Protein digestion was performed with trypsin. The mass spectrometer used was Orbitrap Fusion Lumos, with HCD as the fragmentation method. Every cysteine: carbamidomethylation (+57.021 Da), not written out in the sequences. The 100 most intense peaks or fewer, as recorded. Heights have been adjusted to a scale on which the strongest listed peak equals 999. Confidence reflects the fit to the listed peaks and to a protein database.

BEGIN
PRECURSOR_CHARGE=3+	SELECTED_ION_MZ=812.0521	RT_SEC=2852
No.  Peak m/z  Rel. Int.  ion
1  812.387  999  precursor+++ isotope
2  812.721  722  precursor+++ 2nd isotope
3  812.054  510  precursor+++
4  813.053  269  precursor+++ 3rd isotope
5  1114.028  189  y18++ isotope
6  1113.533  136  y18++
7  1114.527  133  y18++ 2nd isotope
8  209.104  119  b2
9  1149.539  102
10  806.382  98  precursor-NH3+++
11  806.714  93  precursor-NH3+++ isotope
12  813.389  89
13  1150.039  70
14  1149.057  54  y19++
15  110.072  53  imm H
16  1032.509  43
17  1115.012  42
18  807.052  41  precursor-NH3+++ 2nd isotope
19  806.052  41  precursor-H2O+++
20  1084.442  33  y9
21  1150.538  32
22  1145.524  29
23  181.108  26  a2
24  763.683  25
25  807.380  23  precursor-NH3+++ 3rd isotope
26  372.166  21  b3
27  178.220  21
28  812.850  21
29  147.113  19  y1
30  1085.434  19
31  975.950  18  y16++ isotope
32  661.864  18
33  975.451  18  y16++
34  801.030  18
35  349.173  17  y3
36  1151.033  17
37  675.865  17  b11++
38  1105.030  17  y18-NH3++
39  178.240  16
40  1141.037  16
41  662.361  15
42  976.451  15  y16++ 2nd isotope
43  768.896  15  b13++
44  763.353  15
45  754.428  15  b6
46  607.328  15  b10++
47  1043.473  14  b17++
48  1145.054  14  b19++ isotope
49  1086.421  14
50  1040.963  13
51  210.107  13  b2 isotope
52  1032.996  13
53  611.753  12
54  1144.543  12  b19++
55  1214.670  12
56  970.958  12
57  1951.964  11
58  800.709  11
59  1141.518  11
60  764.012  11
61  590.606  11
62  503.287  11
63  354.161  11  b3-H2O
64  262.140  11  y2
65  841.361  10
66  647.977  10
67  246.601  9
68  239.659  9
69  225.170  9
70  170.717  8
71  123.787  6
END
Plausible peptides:
1. HAYLIRPSQFHGEQCNFSDK (high)
PTMs: only the fixed ones | Calculated mass: 2433.1284 Da | Mass error: +2.5 ppm | Explained intensity: 82% | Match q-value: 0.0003 | Observed mass: 2433.134 Da | Order not fixed by the main ion series: I5-R6, P7-F10, G12-E13, Q14-F17